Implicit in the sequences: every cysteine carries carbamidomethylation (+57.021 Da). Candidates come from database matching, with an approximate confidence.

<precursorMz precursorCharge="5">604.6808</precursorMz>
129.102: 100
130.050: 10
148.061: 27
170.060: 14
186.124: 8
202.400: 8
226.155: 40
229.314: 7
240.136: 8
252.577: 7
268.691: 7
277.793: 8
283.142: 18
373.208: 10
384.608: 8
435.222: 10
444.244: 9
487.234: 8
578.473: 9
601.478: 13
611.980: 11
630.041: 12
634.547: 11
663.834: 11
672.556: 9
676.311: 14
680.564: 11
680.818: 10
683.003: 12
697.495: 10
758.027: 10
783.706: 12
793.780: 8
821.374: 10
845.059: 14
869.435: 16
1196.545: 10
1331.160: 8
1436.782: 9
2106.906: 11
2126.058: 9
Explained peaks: 148.061 y1 +E | 373.208 y3 +PK | 444.244 y4 +A | 869.435 y8 | 435.222 y8++ | 663.834 y12++ | 683.003 y18+++ | 821.374 y22+++ | 845.059 y23+++ +A | 487.234 b4 | 130.050 y1-H2O | 283.142 b3-H2O
Suggested sequence: DGKWADGNEPERNSHAEEKPAEQAPKE, 0.90
PTMs: none; Formula: C126H191N39O48; Calculated monoisotopic mass: 3018.3704 Da; Error: -0.9 ppm; Matched intensity: 28%; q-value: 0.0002; Protein match: Tetratricopeptide repeat protein 14 homolog isoform X1 (LOC113501474, A0A7E5WCR3); Residues: 1150-1176; Protein's organism: Trichoplusia ni; Precursor neutral mass: 3018.368 Da; Stretches of unproven order: D1-W4, D6-E9, P10-H15, A16-K19, P20-Q23, P25-K26

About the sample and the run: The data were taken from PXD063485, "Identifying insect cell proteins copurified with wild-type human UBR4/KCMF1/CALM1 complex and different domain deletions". The sample derives from Trichoplusia ni. Enzyme: Asp-N. Instrument: Orbitrap Exploris 480, HCD.